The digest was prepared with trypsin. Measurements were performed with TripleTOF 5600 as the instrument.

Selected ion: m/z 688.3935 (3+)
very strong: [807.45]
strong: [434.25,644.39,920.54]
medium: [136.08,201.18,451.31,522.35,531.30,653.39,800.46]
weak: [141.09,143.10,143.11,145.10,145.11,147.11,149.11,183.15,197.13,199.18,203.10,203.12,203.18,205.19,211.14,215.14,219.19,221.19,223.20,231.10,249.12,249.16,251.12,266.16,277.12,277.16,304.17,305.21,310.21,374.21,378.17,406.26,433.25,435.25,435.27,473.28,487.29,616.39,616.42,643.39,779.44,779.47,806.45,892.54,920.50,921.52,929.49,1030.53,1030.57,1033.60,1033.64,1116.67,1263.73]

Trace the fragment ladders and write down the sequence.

The uncharged mass of the precursor at m/z 688.3935 (3+) is 2062.159 Da.

The y-ion series, read from the C-terminus, with a start of 19.018 (water plus a proton):
y1 451.31: +432.29 = K(+304.21)
y2 522.35: +71.04 = A
y3 653.39: +131.04 = M
y4 800.46: +147.07 = F
y5 929.49: +129.03 = E
The last y ion falls 1133.68 short of MH+, which corresponds to unidentified residues

b series (read from the N-terminus; start 1.007, a proton):
b1 434.25: +433.24 = E with the terminal +304.21
b2 531.30: +97.05 = P
b3 644.39: +113.09 = L/I
b4 807.45: +163.06 = Y
b5 920.54: +113.09 = L/I
b6 1033.64: +113.10 = L/I
b8 1263.73: +230.09 = a gap consistent with E + T, or M + V

Between the cleavages of b 1033.64 and y 929.49, by the precursor mass: 101.04 = T

For the matched peptide, (itraq8)-EPIYIITEFMAK(itraq8), the calculated mass is 2062.163 Da. The masses do not tell L from I, so that choice is not read from the ladders.

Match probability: 0.99
Interpreted peaks: 136.08 is immonium Y; 183.15 is int PI-CO; 197.13 is int IT-H2O; 211.14 is int PI; 215.14 is int IT; 231.10 is int TE; 249.12 is int EF-CO; 277.12 is int EF; 305.21 is tag ion; 374.21 is int PIY; 378.17 is int TEF; 406.26 is a(1); 434.25 is b(1); 451.31 is y(1); 487.29 is int PIYI; 522.35 is y(2); 531.30 is b(2); 616.39 is a(3); 644.39 is b(3); 653.39 is y(3); 800.46 is y(4); 806.45 is y(11)-H2O²⁺; 807.45 is b(4); 892.54 is a(5); 920.54 is b(5); 929.49 is y(5); 1030.57 is y(6); 1033.64 is b(6); 1116.67 is b(7)-H2O; 1263.73 is b(8)